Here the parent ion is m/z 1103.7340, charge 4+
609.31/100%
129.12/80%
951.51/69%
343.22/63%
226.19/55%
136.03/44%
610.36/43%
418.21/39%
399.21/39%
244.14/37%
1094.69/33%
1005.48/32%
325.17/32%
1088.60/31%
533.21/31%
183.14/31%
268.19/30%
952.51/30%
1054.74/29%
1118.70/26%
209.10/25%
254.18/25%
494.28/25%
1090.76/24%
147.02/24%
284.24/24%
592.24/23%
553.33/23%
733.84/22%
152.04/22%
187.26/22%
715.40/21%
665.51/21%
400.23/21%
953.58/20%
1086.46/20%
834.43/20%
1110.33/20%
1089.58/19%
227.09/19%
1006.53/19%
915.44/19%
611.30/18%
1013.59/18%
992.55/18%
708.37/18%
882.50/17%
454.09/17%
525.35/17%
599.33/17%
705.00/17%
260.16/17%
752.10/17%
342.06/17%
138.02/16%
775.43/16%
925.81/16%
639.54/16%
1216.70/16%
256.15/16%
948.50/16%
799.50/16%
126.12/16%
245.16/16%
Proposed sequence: not identified

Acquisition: The biological source of the sample is Mus musculus. The instrument used was Orbitrap Fusion Lumos. MS2 resolution: low (0.5 m/z tolerance).